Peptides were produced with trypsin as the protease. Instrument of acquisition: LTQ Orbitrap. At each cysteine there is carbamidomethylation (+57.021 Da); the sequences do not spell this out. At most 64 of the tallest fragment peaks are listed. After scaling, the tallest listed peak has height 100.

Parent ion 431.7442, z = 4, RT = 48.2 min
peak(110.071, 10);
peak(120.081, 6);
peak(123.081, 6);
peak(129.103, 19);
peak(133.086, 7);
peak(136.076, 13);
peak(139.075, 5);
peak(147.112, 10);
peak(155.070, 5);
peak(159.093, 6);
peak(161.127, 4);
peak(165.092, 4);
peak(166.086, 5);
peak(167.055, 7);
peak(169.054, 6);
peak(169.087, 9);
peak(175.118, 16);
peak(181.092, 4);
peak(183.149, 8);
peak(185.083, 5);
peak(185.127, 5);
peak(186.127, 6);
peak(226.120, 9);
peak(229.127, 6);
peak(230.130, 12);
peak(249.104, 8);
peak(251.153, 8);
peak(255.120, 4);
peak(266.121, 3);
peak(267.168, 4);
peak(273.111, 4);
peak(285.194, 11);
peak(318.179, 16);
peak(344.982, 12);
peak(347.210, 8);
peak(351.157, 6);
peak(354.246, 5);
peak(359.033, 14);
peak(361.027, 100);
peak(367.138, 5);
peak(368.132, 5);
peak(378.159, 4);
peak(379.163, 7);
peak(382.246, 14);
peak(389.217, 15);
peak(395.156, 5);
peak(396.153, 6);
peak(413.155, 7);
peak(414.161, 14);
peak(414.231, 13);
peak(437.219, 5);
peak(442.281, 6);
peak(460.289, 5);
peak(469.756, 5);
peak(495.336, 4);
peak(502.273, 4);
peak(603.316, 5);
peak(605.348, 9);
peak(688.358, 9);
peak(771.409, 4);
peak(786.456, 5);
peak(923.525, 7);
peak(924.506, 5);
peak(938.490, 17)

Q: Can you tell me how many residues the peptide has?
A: The peptide is 16 residues long.

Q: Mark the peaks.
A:
mz,ion
147.112,y1
318.179,y3
389.217,y4
688.358,y7
938.490,y9
469.756,y9++
186.127,b2
285.194,b3
382.246,b4
495.336,b5
786.456,b7
923.525,b8
129.103,y1-H2O
603.316,b11-NH3++
437.219,internal HIAD
502.273,internal PLYQ
110.071,imm. H
136.076,imm. Y

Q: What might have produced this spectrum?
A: KGVPLYQHIADLAGNK (confidence 0.99)

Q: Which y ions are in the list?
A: y1, y3, y4, y7 and y9.

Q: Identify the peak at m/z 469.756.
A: m/z 469.756 is labelled y9++, which refers to the last 9 residues (HIADLAGNK), charge 2+.